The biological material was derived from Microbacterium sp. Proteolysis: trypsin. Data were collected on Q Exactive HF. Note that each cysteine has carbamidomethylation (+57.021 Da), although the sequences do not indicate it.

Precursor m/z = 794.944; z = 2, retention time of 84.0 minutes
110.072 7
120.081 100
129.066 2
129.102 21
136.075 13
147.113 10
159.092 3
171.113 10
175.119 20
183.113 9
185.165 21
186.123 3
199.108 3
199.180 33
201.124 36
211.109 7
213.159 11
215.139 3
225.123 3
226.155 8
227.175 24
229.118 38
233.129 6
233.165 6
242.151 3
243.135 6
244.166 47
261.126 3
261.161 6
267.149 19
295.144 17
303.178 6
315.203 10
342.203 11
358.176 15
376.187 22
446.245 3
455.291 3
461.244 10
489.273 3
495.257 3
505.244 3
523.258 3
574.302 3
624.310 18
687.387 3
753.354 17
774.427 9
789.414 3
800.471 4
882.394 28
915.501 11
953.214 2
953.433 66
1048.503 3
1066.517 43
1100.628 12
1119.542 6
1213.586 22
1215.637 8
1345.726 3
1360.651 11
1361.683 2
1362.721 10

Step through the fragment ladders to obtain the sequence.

With a charge of 2+, the precursor at m/z 794.944 amounts to 1587.873 Da as a neutral molecule.

From the C-terminus, the y series, with water plus one proton (19.018) as its origin:
y1 147.113: +128.095 = K
y2 244.166: +97.053 = P
y3 315.203: +71.037 = A
y4 446.245: +131.042 = M
y5 574.302: +128.057 = Q
y6 687.387: +113.085 = L/I
y7 800.471: +113.084 = L/I
y8 915.501: +115.030 = D
y10 1100.628: +185.127 = maybe G + K; order not shown
y11 1215.637: +115.009 = D
y12 1362.721: +147.084 = F
Beyond the last y ion, up to the whole peptide (MH+): 226.16 = a gap consistent with L/I + L/I

b ions read from the N-terminal end; the starting point is a proton (1.007):
b2 227.175: +226.168 = a gap consistent with L/I + L/I
b4 489.273: +262.098 = maybe D + F, or M + M; order not shown
b? 789.414: +300.141 = maybe H + Y, or N + W; order not shown
b? 1345.726: +556.312 = a gap, left open
Interval from the last b ion to the full peptide (MH+ less H2O): 225.14 = maybe K + P; order not shown

These steps get as far as [226.168]FD[185.127]DLLQMAPK, leaving the gaps open. Mass does not tell L from I, so L stands for either.

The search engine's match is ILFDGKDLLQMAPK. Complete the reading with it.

226.168: IL, 226.168 by calculation
185.127: GK, 185.116 by calculation
Calculated mass 1587.869 Da; observed 1587.873 Da.

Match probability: 0.99
Explained peaks: immonium F = 120.08; y1-18 = 129.10; y1 = 147.11; a2 = 199.18; y2-18 = 226.16; b2 = 227.18; y2 = 244.17; y3 = 315.20; int(DLL) = 342.20; y4 = 446.25; b4 = 489.27; y5 = 574.30; y6 = 687.39; b7 = 789.41; y7 = 800.47; y8 = 915.50; y10 = 1100.63; y11 = 1215.64; b12 = 1345.73; y12 = 1362.72
Probably co-isolated: EVFFLAEEYSAQR (2+, m/z 794.89): y1 = 175.12; b2 = 229.12; y2 = 303.18; b3 = 376.19; y4 = 461.24; b4 = 523.26; y5 = 624.31; y6 = 753.35; y7 = 882.39; y8 = 953.43; y9 = 1066.52; y10 = 1213.59; y11 = 1360.65